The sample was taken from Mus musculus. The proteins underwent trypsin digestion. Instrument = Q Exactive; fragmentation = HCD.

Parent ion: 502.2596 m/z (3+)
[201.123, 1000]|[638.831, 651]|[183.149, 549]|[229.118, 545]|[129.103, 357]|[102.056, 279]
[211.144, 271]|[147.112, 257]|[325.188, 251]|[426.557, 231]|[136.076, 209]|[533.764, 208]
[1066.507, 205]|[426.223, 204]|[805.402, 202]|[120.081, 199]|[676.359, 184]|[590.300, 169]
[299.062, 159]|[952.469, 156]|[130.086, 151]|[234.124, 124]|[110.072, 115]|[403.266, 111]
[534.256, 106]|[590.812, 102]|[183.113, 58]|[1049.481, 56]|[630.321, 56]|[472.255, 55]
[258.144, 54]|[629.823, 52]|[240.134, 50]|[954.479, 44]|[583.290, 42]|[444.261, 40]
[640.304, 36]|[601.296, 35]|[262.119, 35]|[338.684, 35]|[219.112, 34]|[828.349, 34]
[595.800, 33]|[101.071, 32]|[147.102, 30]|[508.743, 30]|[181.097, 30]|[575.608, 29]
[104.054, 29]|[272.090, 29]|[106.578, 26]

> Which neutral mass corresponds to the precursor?
1503.757 Da [(m/z − 1.00728) × 3].

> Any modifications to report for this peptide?
Nope.

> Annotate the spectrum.
147.112,y1 +K
403.266,y3 +KQ
676.359,y6 +GSE
338.684,y6^2
805.402,y7 +E
952.469,y8 +F
1066.507,y9 +N
533.764,y9^2
590.300,y10^2 +L
638.831,y11^2 +P
426.223,y11^3
229.118,b2 +VE
129.103,y1-H2O
130.086,y1-NH3
258.144,y2-NH3
1049.481,y9-NH3
629.823,y11-H2O^2
630.321,y11-NH3^2
201.123,a2
183.149,PL-CO internal
211.144,PL internal
234.124,NF-CO internal
262.119,NF internal
325.188,PLN internal
472.255,PLNF internal
601.296,PLNFE internal
101.071,Imm-Q
102.056,Imm-E
120.081,Imm-F
426.557,y11^3 iso1

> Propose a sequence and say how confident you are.
VEPLNFEGSEKQK 99%